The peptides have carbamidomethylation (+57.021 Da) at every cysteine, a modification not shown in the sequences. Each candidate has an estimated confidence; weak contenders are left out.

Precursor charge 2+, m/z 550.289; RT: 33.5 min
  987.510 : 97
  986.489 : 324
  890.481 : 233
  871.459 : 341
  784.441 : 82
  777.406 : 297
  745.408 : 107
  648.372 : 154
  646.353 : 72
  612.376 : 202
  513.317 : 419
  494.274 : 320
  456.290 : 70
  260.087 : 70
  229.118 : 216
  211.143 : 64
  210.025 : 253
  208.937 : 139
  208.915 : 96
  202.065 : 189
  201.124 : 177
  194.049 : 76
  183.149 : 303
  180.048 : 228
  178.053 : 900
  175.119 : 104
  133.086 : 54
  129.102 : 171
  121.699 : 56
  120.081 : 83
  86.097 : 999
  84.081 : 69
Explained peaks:
ion	m/z
y1	175.119
y4	456.290
y5	513.317
y6	612.376
y8	784.441
y9	871.459
y10	986.489
b2	229.118
a2	201.124
internal-PL-CO	183.149
internal-PL	211.143
internal-DSG	260.087
imm L/I	86.097
Candidates:
1. IDSGDVGPLAR, probability 99%
Modifications: none
Chemical formula: C46H78N14O17
Bonds covered: 7 of 10
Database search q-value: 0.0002
From protein: Nicotinate phosphoribosyltransferase (RAM_39655, A0A9R0P4V8)
Order not shown by the fragments: G4-D5, P8-A10

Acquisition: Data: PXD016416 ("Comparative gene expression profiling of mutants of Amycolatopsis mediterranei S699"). organism=Amycolatopsis mediterranei S699. Cleavage enzyme: trypsin. What were the spectra measured on? Q Exactive.